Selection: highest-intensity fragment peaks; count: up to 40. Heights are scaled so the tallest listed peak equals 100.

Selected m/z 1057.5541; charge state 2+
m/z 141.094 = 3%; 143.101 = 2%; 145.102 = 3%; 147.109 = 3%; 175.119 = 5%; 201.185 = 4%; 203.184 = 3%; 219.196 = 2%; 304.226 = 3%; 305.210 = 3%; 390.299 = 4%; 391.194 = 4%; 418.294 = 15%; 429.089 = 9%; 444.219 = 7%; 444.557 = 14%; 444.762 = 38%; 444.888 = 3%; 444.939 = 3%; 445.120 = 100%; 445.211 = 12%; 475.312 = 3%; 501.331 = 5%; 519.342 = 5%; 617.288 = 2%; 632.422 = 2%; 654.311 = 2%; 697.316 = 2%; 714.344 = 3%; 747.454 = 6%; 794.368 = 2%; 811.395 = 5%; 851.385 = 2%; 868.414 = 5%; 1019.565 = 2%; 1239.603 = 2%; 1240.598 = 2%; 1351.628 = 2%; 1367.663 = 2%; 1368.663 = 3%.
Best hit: [iTRAQ8plex]-LTLDQGSVQGPPPESER, 99%
Modifications: an iTRAQ 8-plex tag on the N-terminus; Monoisotopic mass: 2113.0958 Da; Error: -1.0 ppm; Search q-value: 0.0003; Neutral mass: 2113.094 Da; Residues the ladder does not order: G6-S7, V8-Q9, P13-E14, S15-E16
Peak identities: y1 = 175.12, intact tag = 305.21, a1 = 390.30, y3 = 391.19, b1 = 418.29, b2-H2O = 501.33, b2 = 519.34, y5 = 617.29, b3 = 632.42, y6-NH3 = 697.32, y6 = 714.34, b4 = 747.45, y7-NH3 = 794.37, y7 = 811.40, y8-NH3 = 851.39, y8 = 868.41, b7 = 1019.57, y12 = 1239.60, y12 13C = 1240.60, y13 = 1367.66, y13 13C = 1368.66

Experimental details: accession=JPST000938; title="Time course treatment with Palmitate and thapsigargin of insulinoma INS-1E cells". Species sampled: Rattus rattus. Recorded for this sample: material: INS-1E insulinoma cells; strain: INS-1E. The sample was digested using trypsin. For these measurements the instrument was LTQ Orbitrap Velos and fragmentation was done by HCD.